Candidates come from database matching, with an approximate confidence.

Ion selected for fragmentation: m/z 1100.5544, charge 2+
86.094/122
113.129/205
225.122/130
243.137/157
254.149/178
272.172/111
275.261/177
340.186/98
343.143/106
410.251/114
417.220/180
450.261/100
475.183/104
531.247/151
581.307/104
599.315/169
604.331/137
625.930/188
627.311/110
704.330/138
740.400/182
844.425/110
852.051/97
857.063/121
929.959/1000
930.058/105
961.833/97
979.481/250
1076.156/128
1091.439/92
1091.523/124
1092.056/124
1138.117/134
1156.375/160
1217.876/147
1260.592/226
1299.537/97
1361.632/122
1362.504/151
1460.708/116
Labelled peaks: Imm-L/I 86.094, b2-18 225.122, b2 243.137, internal VPG 254.149, y2 272.172, y5 531.247, b6 627.311, b7 740.400, y8 844.425, y18^2 929.959, y19^2 979.481, prec-17^2 1092.056, y12 1260.592, y13 1361.632, y14 1460.708
Likeliest peptide: EIVPGMIVTGMEVAEIDGSPR, probability 90%
PTMs: none; Chemical formula: C94H158N24O32S2; Calculated mass: 2199.0915 Da; Error: +1.2 ppm; Bond coverage: 9 of 20; From protein: Thiamine thiazole synthase, chloroplastic (THI1, W9S2E9); Residues: 278-298; Order taken from the database: E1-I2, P4-M6, G10-V13, A14-I16, D17-S19, P20-R21

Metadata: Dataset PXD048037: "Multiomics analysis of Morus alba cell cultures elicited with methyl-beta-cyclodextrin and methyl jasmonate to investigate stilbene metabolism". The sample was taken from Morus alba. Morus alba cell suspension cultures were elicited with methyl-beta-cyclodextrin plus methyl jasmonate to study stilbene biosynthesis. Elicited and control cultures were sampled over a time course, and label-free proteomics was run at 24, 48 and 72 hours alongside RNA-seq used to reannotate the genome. Experimental condition: material: suspension culture cells; extract: total protein, phenol extraction, tryptic digest. Digested with trypsin. The peptide ions were fragmented by CID; the mass spectrometer was 6550 iFunnel Q-TOF LC/MS.